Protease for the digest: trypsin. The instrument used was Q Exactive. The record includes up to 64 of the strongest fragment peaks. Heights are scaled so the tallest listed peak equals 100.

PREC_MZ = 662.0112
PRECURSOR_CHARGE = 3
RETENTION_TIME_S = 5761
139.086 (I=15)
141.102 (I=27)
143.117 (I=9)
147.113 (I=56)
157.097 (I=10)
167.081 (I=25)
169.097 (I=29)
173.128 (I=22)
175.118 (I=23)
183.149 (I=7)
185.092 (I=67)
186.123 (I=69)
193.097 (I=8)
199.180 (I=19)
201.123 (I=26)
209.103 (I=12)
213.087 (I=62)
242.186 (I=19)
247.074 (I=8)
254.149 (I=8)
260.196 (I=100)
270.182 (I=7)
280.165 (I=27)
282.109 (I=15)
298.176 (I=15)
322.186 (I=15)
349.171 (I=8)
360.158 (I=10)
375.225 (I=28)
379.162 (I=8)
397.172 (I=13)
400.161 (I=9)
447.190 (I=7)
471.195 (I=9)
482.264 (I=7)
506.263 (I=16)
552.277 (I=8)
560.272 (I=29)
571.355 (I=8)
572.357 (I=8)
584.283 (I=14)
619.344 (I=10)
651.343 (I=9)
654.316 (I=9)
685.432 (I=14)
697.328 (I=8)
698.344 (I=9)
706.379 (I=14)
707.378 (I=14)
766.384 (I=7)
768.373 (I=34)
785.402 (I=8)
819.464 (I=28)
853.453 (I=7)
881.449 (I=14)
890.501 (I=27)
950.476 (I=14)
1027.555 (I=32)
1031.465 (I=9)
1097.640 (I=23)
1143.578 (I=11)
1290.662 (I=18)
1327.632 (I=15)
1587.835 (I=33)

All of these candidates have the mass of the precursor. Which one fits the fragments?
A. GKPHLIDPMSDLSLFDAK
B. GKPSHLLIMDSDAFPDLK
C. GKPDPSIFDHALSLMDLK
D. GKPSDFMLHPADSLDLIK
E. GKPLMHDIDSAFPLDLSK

C
Matches among the b and y ions: 2 for A, 5 for B, 10 for C, 3 for D and 4 for E.

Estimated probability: 0.99
Fragment ions: 147.11 is y(1); 169.10 is b(2)-NH3; 186.12 is b(2); 242.19 is y(2)-H2O; 260.20 is y(2); 280.17 is int(PSI-H2O); 298.18 is int(PSI); 322.19 is int(HAL); 360.16 is int(LMD); 375.23 is y(3); 397.17 is int(PDPS); 400.16 is int(FDH); 447.19 is int(SLMD); 471.20 is int(FDHA); 506.26 is y(4); 560.27 is int(PSIFD); 619.34 is y(5); 697.33 is int(PSIFDH); 706.38 is y(6); 785.40 is y(14)-NH3++; 819.46 is y(7); 890.50 is y(8); 1027.56 is y(9)